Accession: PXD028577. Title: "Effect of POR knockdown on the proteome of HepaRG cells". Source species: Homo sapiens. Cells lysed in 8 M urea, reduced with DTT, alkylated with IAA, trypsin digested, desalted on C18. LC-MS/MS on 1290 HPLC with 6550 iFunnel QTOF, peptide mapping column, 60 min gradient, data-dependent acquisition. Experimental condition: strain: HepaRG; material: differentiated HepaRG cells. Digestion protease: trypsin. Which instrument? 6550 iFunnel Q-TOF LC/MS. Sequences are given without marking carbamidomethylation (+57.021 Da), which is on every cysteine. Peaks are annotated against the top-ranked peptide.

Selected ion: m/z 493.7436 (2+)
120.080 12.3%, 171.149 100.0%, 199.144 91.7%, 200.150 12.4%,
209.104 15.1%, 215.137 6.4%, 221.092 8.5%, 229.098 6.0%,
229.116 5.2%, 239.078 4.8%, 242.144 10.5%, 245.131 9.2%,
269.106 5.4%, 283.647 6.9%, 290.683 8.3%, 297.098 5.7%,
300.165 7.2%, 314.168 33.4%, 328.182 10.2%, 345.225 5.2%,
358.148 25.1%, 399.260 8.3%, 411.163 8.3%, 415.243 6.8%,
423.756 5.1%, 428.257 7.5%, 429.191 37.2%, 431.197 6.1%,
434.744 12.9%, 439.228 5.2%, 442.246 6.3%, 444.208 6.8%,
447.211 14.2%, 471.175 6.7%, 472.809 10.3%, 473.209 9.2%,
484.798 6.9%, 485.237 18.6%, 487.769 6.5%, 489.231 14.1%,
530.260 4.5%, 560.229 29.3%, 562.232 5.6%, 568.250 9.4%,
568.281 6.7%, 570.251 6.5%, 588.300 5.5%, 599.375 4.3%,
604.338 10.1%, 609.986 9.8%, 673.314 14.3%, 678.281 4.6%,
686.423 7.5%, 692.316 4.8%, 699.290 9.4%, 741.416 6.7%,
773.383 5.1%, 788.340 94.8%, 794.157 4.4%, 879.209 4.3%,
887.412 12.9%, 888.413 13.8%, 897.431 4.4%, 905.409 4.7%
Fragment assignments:
m/z 221.092: y2 +MA
m/z 358.148: y3 +H
m/z 429.191: y4 +A
m/z 560.229: y5 +M
m/z 673.314: y6 +L
m/z 788.340: y7 +D
m/z 887.412: y8 +V
m/z 444.208: y8++
m/z 199.144: b2 +VV
m/z 314.168: b3 +D
m/z 897.431: b8
m/z 171.149: a2
m/z 209.104: internal-AH
m/z 229.116: internal-DL
m/z 245.131: internal-LM
m/z 269.106: internal-HM
m/z 431.197: internal-DLMA
m/z 888.413: y8 isotope
Sequence: VVDLMAHMA
Match confidence: 0.99
Calculated mass: 985.4725 Da; Error: +0.1 ppm; Bonds covered: 8 of 8; Stretches of unproven order: none